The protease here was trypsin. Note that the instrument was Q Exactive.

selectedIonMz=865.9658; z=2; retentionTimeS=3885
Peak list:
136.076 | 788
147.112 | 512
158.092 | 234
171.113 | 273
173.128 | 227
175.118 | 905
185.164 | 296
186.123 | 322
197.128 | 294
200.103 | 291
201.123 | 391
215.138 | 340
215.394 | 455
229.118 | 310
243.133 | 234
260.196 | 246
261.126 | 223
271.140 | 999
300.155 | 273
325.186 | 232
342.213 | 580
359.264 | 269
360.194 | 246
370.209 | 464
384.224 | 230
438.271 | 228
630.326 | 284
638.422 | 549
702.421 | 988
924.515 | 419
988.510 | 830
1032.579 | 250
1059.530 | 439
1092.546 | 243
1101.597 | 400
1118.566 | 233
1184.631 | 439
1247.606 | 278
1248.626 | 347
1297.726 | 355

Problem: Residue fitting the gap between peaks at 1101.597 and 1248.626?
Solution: Gap: 147.029 | Match: methionine (M) with oxidation | Residue mass: 147.035

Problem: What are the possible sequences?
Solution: VGNVIM[+15.9949]IGNDPM[+15.9949]VVIK
Estimated probability: 99%

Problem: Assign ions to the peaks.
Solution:
147.112,y1
260.196,y2
359.264,y3
702.421,y6
988.510,y9
1101.597,y10
1248.626,y11
271.140,b3
370.209,b4
630.326,b6
638.422,y6-CH4SO
924.515,y9-CH4SO
1184.631,y11-CH4SO
342.213,a4
360.194,int. VIM[+15.9949]
384.224,int. GNVI

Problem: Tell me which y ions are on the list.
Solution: y1, y2, y3, y6, y9, y10 and y11.

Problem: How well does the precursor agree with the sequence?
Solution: Error +3.7 ppm vs. calculated m/z 865.9626.

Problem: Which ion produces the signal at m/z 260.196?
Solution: You are looking at y2 at m/z 260.196, which corresponds to the last 2 residues (IK), charge 1+.

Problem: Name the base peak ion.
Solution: Ion b3 is the peak at m/z 271.140: the first 3 residues (VGN), charge 1+.